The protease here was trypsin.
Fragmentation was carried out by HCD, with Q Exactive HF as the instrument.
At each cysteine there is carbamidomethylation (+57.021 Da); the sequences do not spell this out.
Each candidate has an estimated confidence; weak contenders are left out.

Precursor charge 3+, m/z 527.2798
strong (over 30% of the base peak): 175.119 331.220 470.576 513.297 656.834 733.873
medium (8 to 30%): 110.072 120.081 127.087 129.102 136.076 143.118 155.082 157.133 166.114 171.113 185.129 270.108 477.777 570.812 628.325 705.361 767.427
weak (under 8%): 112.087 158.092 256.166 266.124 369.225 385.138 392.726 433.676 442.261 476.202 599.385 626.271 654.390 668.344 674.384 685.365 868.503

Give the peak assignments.
112.087 imm. R-NH3, 127.087 GP-CO internal, 143.118 a2, 155.082 GP internal, 158.092 y1-NH3, 166.114 y2++, 171.113 b2, 175.119 y1, 270.108 PGD internal, 331.220 y2, 385.138 PGDD internal, 392.726 y7++, 442.261 y8++, 470.576 y14+++, 477.777 y9++, 513.297 y10++, 570.812 y11++, 628.325 y12++, 656.834 y13++, 668.344 y6-NH3, 705.361 y14++, 733.873 y15++

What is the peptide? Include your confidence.
LGPGDDAAVVAAPDRR (confidence 0.99)